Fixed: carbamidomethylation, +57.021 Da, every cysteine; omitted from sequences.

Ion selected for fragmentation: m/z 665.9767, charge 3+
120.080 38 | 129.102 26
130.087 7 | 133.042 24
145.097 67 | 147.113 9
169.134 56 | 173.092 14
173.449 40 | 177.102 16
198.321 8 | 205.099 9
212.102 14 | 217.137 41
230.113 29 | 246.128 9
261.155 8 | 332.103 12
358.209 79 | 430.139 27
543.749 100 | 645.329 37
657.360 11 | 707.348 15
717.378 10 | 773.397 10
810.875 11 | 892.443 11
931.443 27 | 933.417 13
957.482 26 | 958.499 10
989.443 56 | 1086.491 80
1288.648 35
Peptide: TAGFCGNPSFHLYWPNK - firm, 99%
Modified residues: only the fixed ones
Formula: C93H126N24O24S
Calculated mass: 1994.9098 Da
Backbone bonds with an ion: 7 of 16
Protein's organism: Homo sapiens
Measured neutral mass: 1994.908 Da
Matched peaks:
ion	m/z
y3+	358.209
a2+	145.097
immonium F	120.080
y10+	1288.648
b3+	230.113
y1-H2O+	129.102
immonium C(cam)	133.042
y5+	707.348
b2+	173.092
b3-H2O+	212.102
int(CGN)	332.103
y1+	147.113
y2+	261.155
y1-NH3+	130.087

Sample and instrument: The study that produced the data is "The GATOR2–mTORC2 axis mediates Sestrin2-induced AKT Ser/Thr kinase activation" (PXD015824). Organism(s): Homo sapiens. Experimental condition: strain: HepG2; material: cell lysate; extract: anti-Flag pull-down; time: 24 h after adenovirus. The proteins had been digested by trypsin. Mass spectrometer: Orbitrap Fusion. Fragmentation method: HCD.